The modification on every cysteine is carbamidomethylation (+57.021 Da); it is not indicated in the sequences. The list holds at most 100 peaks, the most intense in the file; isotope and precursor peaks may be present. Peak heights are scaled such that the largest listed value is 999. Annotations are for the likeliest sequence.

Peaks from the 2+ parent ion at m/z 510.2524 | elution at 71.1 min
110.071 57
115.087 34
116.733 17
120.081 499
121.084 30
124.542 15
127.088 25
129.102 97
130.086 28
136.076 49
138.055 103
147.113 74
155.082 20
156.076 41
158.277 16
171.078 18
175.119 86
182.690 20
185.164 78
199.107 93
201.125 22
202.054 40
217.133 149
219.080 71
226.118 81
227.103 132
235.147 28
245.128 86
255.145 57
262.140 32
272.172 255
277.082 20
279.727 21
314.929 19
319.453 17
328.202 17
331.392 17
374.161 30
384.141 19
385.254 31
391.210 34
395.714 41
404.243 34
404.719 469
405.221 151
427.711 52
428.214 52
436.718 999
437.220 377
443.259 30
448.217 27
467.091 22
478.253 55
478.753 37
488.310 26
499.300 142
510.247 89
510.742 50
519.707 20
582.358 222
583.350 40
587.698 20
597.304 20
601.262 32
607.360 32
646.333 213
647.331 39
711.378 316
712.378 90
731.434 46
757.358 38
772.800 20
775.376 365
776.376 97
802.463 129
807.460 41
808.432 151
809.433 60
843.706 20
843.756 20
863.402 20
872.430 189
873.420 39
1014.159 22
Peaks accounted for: 120.08 is Imm-F; 121.08 is Imm-F iso1; 175.12 is y1; 199.11 is int PE-CO; 217.13 is a2; 227.10 is int PE; 245.13 is b2; 255.15 is y2-NH3; 272.17 is y2; 385.25 is y3; 404.72 is y7-CH4SO 2+; 405.22 is y7-CH4SO 2+ iso1; 427.71 is y7-H2O 2+; 428.21 is y7-H2O 2+ iso1; 436.72 is y7 2+; 437.22 is y7 2+ iso1; 478.25 is prec-CH4SO 2+; 478.75 is prec-CH4SO 2+ iso1; 499.30 is y4; 601.26 is int PEM(+15.99)NI; 646.33 is y5; 647.33 is y5 iso1; 711.38 is y6-CH4SO; 712.38 is y6-CH4SO iso1; 757.36 is y6-H2O; 775.38 is y6; 776.38 is y6 iso1; 808.43 is y7-CH4SO; 809.43 is y7-CH4SO iso1; 872.43 is y7
Rank 1: FPEM(+15.99)NIPR
Match probability: 99%
PTMs: oxidation on M4 | Monoisotopic mass: 1018.4906 Da | Matched intensity: 71% | Taxon: Homo sapiens | Observed mass: 1018.490 Da | Order not shown by the fragments: none

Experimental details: The material is from Homo sapiens. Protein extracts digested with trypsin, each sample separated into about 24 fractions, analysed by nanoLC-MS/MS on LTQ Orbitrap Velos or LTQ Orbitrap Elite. Enzymatic digestion was performed using trypsin. Fragmentation mode: HCD.